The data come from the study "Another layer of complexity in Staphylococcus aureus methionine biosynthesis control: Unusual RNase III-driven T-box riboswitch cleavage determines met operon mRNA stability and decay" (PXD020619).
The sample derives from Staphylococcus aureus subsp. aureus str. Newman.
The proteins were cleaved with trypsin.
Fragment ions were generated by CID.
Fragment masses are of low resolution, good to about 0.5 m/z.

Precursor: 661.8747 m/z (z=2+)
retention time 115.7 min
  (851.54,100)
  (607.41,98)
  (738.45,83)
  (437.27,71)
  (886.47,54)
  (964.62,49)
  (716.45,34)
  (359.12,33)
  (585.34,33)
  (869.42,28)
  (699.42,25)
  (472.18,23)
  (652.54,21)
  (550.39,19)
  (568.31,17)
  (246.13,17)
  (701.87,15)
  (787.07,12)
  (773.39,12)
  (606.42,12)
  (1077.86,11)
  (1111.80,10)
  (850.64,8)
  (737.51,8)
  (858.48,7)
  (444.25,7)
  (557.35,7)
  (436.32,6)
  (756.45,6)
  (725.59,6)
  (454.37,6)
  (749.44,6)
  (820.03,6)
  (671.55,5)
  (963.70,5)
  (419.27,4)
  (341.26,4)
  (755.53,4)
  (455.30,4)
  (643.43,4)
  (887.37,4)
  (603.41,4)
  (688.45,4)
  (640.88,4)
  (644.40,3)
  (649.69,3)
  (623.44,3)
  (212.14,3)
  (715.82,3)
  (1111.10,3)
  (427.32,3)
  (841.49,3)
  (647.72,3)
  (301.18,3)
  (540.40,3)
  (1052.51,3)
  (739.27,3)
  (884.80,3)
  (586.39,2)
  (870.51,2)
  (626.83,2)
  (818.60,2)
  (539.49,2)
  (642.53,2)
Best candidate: MNIILMGLPGAGK[Label:13C(6)15N(2)] 0.99
PTMs: a heavy SILAC label on K13 | Theoretical neutral mass: 1321.7341 Da | Precursor error: +0.5 ppm | Share of listed intensity explained: 82% | Bond coverage: 8 of 12 | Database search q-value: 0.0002 | Species: Staphylococcus aureus | Observed mass: 1321.735 Da | Order taken from the database: M1-N2, P9-A11, G12-K13
Fragment assignments: [(212.14, "y2+"), (246.13, "b2+"), (341.26, "b3-H2O+"), (359.12, "b3+"), (419.27, "y5-H2O+"), (437.27, "y5+"), (444.25, "a4+"), (454.37, "b4-H2O+"), (472.18, "b4+"), (539.49, "y11++"), (550.39, "y6+"), (557.35, "a5+"), (568.31, "b5-NH3+"), (585.34, "b5+"), (586.39, "b5+ isotope"), (607.41, "y7+"), (688.45, "a6+"), (699.42, "b6-NH3+"), (716.45, "b6+"), (738.45, "y8+"), (739.27, "y8+ isotope"), (755.53, "b7-H2O+"), (756.45, "b7-NH3+"), (773.39, "b7+"), (851.54, "y9+"), (869.42, "b8-NH3+"), (870.51, "b8-NH3+ isotope"), (886.47, "b8+"), (887.37, "b8+ isotope"), (964.62, "y10+"), (1077.86, "y11+"), (1111.80, "b11+")]